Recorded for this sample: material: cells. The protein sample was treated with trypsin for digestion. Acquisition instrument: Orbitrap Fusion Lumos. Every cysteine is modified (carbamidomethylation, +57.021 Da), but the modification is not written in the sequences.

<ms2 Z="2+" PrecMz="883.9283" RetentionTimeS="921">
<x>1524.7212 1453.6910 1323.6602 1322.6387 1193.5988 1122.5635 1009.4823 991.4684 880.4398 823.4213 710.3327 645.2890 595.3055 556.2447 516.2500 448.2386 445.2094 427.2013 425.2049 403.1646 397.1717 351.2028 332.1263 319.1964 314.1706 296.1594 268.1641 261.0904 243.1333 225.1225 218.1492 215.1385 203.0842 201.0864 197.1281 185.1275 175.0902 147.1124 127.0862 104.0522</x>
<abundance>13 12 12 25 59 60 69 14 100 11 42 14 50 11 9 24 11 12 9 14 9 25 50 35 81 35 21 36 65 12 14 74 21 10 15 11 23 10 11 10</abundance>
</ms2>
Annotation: {"y1 +K": 147.1124, "y2 +A": 218.1492, "y3 +T": 319.1964, "y4 +E": 448.2386, "y5 +F": 595.3055, "y6 +D": 710.3327, "y7 +L": 823.4213, "y8 +G": 880.4398, "y9 +E": 1009.4823, "y10 +L": 1122.5635, "y11 +A": 1193.5988, "y12 +E": 1322.6387, "y13 +M": 1453.6910, "y14 +A": 1524.7212, "b2 +EL": 243.1333, "b3 +A": 314.1706, "b4 +M": 445.2094, "b6 +EA": 645.2890, "y9-H2O": 991.4684, "b2-H2O": 225.1225, "b3-H2O": 296.1594, "b4-H2O": 427.2013, "b5-H2O": 556.2447, "a2": 215.1385, "internal-AM-CO": 175.0902, "internal-LA": 185.1275, "internal-EA": 201.0864, "internal-AM": 203.0842, "internal-ME": 261.0904, "internal-AME": 332.1263, "internal-AMEA": 403.1646, "imm M": 104.0522}
Putative peptide: ELAMEALEGLDFETAK
Confidence in the match: near certain, 99%
PTMs: none
Chemical formula: C77H123N17O28S
Calculated monoisotopic mass: 1765.8444 Da
Error: -1.3 ppm
Explained intensity: 90%
Bonds covered: 14 of 15
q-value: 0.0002
Precursor neutral mass: 1765.842 Da
Order not shown by the fragments: E1-L2